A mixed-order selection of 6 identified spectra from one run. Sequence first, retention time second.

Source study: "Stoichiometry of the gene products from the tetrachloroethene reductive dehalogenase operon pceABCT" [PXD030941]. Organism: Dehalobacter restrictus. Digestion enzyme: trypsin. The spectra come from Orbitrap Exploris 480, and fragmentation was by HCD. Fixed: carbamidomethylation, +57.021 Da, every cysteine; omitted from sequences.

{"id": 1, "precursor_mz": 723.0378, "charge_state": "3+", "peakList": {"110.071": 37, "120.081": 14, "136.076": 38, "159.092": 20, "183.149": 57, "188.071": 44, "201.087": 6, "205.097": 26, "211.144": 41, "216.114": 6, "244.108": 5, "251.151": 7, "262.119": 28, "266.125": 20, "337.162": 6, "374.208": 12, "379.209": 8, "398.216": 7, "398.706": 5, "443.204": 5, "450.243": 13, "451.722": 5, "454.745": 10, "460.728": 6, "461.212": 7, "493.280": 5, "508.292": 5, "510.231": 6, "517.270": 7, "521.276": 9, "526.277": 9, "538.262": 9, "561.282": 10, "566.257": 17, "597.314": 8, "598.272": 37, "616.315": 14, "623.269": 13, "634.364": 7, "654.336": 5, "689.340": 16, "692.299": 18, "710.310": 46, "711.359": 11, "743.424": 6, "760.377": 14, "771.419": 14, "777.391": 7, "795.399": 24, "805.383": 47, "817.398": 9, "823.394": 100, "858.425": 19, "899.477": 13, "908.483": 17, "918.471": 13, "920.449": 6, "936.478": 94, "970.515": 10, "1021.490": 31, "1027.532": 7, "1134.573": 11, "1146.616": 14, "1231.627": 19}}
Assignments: {"y1": 205.10, "y2": 262.12, "y4": 461.21, "y5": 598.27, "y6": 711.36, "y7": 858.43, "y8": 1021.49, "y9": 1134.57, "y10": 1231.63, "y10^2": 616.32, "b2": 201.09, "b5": 566.26, "b7": 710.31, "b8": 823.39, "b9": 936.48, "b10^2": 517.27, "b11": 1146.62, "y2-H2O": 244.11, "y4-H2O": 443.20, "b7-H2O": 692.30, "b8-H2O": 805.38, "b9-H2O": 918.47, "a5": 538.26, "a8": 795.40, "a9": 908.48, "internal IP-CO": 183.15, "internal IP": 211.14, "internal LH": 251.15, "internal HQ": 266.13, "internal HQA": 337.16, "internal PLY": 374.21, "internal LHQ": 379.21, "internal FLH": 398.22, "internal LHQA": 450.24, "internal PLYF": 521.28, "internal FLHQ": 526.28, "internal YFLH": 561.28, "internal PLYFL": 634.36, "internal PLYFLH": 771.42, "imm. H": 110.07, "imm. F": 120.08, "imm. Y": 136.08, "imm. W": 159.09}
Suggested sequence: AELDHGSLIPLYFLHQAGW
Conf.: very strong, 99%
Competing matches: nothing close
tR = 75.1 min

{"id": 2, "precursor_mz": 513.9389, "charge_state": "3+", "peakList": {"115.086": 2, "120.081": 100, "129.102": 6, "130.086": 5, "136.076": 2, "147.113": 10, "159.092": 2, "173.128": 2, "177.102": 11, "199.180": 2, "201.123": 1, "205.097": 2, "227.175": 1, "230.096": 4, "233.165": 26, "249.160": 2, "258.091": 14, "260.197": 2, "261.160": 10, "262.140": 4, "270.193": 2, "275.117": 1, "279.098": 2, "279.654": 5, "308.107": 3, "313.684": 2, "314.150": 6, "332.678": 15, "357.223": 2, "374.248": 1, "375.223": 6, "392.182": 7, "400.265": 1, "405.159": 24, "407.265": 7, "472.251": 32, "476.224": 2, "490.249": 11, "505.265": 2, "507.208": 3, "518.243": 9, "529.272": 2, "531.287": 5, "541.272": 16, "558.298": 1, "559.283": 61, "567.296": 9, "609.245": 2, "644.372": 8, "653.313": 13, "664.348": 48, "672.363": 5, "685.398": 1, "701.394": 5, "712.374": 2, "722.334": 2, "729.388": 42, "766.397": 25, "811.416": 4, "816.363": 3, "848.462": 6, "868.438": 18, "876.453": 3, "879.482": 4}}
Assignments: {"y1": 147.11, "y2": 260.20, "y3": 407.27, "y4": 567.30, "y5": 664.35, "y5^2": 332.68, "y6": 811.42, "y7": 868.44, "b2": 270.19, "b3": 357.22, "b4": 472.25, "b5": 559.28, "b6": 672.36, "b7": 729.39, "b8": 876.45, "y1-H2O": 129.10, "y1-NH3": 130.09, "b5-H2O": 541.27, "a5": 531.29, "a6": 644.37, "a7": 701.39, "a8": 848.46, "internal IS-CO": 173.13, "internal GF-CO": 177.10, "internal IS": 201.12, "internal GF": 205.10, "internal PC-CO": 230.10, "internal FI-CO": 233.17, "internal PC": 258.09, "internal FI": 261.16, "internal CF": 308.11, "internal FPC": 405.16, "internal PCFI": 518.24, "imm. F": 120.08}
Suggested sequence: RISDSIGFPCFIK
Conf.: very strong, 99%
Competing matches: nothing close
tR = 63.9 min

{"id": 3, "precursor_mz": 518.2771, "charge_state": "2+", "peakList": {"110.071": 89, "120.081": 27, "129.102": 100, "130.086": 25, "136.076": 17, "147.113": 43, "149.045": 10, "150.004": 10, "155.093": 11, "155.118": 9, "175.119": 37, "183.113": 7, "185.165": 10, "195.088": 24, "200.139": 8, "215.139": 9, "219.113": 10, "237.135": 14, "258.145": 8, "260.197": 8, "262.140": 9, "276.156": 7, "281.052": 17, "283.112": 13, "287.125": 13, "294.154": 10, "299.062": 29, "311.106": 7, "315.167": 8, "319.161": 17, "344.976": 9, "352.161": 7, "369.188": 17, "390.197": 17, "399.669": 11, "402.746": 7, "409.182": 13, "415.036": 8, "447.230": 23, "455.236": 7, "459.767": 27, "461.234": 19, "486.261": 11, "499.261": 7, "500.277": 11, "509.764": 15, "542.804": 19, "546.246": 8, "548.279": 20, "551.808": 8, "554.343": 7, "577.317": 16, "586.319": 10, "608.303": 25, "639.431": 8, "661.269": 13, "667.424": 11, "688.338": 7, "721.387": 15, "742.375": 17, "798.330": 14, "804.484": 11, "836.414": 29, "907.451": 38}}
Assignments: {"y1": 147.11, "y2": 262.14, "y3": 319.16, "y4": 390.20, "y5": 461.23, "y6": 608.30, "y7": 721.39, "y8": 836.41, "y9": 907.45, "b2": 200.14, "b3": 315.17, "y1-H2O": 129.10, "y1-NH3": 130.09, "b2-NH3": 183.11, "precursor-NH3^2": 509.76, "imm. F": 120.08}
Suggested sequence: KADIFAAGDK
Conf.: very strong, 99%
Competing matches: nothing close
tR = 42.2 min

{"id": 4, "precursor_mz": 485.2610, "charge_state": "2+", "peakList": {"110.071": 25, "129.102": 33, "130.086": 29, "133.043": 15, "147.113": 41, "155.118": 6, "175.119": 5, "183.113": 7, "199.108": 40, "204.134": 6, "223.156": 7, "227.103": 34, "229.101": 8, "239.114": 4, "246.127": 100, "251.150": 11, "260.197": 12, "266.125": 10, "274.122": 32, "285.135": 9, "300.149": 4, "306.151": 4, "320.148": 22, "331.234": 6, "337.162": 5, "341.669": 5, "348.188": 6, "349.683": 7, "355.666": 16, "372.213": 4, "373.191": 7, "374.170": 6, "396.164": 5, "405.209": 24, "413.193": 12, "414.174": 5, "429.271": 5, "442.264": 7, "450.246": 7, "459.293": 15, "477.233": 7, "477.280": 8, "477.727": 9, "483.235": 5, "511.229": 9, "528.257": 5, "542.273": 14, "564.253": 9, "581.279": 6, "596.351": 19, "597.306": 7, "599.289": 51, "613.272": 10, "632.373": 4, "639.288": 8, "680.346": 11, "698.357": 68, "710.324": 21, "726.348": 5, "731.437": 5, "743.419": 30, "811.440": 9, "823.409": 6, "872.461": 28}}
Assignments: {"y1": 147.11, "y2": 260.20, "y3": 331.23, "y4": 459.29, "y5": 596.35, "y6": 743.42, "y6^2": 372.21, "y7": 872.46, "b2": 227.10, "b3": 374.17, "b4": 511.23, "b5": 639.29, "b5^2": 320.15, "b6": 710.32, "b6^2": 355.67, "b7": 823.41, "y1-H2O": 129.10, "y1-NH3": 130.09, "y4-NH3": 442.26, "a2": 199.11, "a4": 483.24, "internal HQA": 337.16, "internal EFH-H2O": 396.16, "internal FHQ": 413.19, "internal EFH": 414.17, "internal HQAL": 450.25, "imm. H": 110.07}
Suggested sequence: PEFHQALK
Conf.: very strong, 99%
Competing matches: nothing close
tR = 40.8 min

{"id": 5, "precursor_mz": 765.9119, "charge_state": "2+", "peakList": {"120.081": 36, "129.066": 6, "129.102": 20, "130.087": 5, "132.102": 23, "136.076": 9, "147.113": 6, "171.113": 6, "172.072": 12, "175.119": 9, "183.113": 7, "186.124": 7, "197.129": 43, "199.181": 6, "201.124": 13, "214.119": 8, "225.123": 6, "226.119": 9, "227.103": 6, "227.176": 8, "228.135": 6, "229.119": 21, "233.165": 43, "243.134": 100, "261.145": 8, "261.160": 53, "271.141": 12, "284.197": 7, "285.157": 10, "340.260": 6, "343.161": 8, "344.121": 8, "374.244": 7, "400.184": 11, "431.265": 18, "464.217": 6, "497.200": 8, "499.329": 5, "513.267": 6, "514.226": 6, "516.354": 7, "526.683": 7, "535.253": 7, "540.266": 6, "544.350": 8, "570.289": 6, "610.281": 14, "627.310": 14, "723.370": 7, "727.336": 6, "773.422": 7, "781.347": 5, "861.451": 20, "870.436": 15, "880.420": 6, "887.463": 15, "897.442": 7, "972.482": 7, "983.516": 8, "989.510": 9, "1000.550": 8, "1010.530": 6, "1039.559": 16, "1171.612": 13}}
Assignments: {"y1": 132.10, "y2": 261.15, "b2": 261.16, "b3": 374.24, "b4": 431.27, "b5": 544.35, "b7": 773.42, "b8": 887.46, "b9": 1000.55, "b11": 1171.61, "y2-H2O": 243.13, "y5-H2O": 513.27, "b8-NH3": 870.44, "b9-NH3": 983.52, "b10-H2O": 1039.56, "a2": 233.17, "a5": 516.35, "internal IG": 171.11, "internal GN": 172.07, "internal NV-CO": 186.12, "internal VE-CO": 201.12, "internal NV": 214.12, "internal LN": 228.14, "internal VE": 229.12, "internal GNV": 271.14, "internal IGL": 284.20, "internal GLN": 285.16, "internal LND": 343.16, "internal NDN": 344.12, "internal GLND": 400.18, "imm. F": 120.08}
Suggested sequence: LFIGLNDNLGNVEI
Conf.: very strong, 99%
Competing matches: nothing close
tR = 76.0 min

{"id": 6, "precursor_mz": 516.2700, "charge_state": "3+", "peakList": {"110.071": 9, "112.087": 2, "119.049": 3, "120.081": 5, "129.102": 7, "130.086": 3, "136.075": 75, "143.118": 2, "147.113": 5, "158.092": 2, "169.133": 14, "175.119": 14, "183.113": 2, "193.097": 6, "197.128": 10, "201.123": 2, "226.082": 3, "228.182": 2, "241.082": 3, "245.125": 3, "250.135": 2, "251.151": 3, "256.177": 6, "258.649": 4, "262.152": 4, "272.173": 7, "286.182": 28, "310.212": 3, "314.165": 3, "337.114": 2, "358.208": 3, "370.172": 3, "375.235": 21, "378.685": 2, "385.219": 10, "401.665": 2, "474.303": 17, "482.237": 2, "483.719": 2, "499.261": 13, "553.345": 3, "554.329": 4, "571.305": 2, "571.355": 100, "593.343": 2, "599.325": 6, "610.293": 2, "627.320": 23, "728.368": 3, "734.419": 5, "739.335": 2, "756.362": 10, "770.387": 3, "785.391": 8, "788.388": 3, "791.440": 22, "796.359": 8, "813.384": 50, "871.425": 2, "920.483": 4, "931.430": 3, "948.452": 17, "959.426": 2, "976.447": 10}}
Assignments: {"y1": 175.12, "y2": 262.15, "y3": 375.24, "y4": 474.30, "y5": 571.36, "y5^2": 286.18, "y6": 734.42, "y7": 791.44, "y8": 920.48, "b2": 256.18, "b3": 385.22, "b4": 499.26, "b4^2": 250.14, "b5": 627.32, "b5^2": 314.17, "b6": 756.36, "b6^2": 378.69, "b7": 813.38, "b8": 976.45, "y1-NH3": 158.09, "y2-NH3": 245.13, "y3-NH3": 358.21, "y5-H2O": 553.35, "y5-NH3": 554.33, "b2-NH3^2": 120.08, "b4-NH3": 482.24, "b5-NH3": 610.29, "b6-NH3": 739.34, "b6-NH3^2": 370.17, "b7-NH3": 796.36, "b8-NH3": 959.43, "a2": 228.18, "a5": 599.33, "a6": 728.37, "a7": 785.39, "a8": 948.45, "internal PV-CO": 169.13, "internal LS-H2O": 183.11, "internal PV": 197.13, "internal LS": 201.12, "internal PVL": 310.21, "imm. R-NH3": 112.09, "imm. Y": 136.08}
Suggested sequence: RVENQEGYPVLSR
Conf.: very strong, 99%
Competing matches: nothing close
tR = 46.5 min